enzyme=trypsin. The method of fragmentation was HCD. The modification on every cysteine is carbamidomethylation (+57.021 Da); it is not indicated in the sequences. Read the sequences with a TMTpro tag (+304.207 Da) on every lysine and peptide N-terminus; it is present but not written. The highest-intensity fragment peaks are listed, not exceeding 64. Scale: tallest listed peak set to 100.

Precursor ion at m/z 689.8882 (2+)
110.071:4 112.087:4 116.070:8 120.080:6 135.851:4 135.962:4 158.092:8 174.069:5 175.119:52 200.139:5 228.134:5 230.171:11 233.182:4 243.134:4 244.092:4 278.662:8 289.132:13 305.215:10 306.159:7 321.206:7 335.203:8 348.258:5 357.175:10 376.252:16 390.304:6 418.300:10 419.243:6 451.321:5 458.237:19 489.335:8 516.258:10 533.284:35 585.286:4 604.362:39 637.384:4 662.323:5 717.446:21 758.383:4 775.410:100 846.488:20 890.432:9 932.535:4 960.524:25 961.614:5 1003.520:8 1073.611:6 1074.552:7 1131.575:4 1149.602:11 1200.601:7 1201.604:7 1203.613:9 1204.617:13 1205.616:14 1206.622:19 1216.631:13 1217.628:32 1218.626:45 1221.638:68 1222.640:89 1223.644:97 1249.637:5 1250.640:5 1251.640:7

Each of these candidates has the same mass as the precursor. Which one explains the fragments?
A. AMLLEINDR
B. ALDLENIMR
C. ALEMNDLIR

(B)
Matched b and y ion counts: 3 for A, 15 for B and 5 for C.

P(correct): 99%
Fragment ions: 175.119 -> y(1) +R | 306.159 -> y(2) +M | 419.243 -> y(3) +I | 533.284 -> y(4) +N | 662.323 -> y(5) +E | 775.410 -> y(6) +L | 890.432 -> y(7) +D | 1003.520 -> y(8) +L | 376.252 -> b(1) +A | 489.335 -> b(2) +L | 604.362 -> b(3) +D | 717.446 -> b(4) +L | 846.488 -> b(5) +E | 960.524 -> b(6) +N | 1073.611 -> b(7) +I | 158.092 -> y(1)-NH3 | 289.132 -> y(2)-NH3 | 516.258 -> y(4)-NH3 | 758.383 -> y(6)-NH3 | 348.258 -> a(1) | 932.535 -> a(6) | 357.175 -> int LEN | 112.087 -> imm(R-NH3) | 305.215 -> tag ion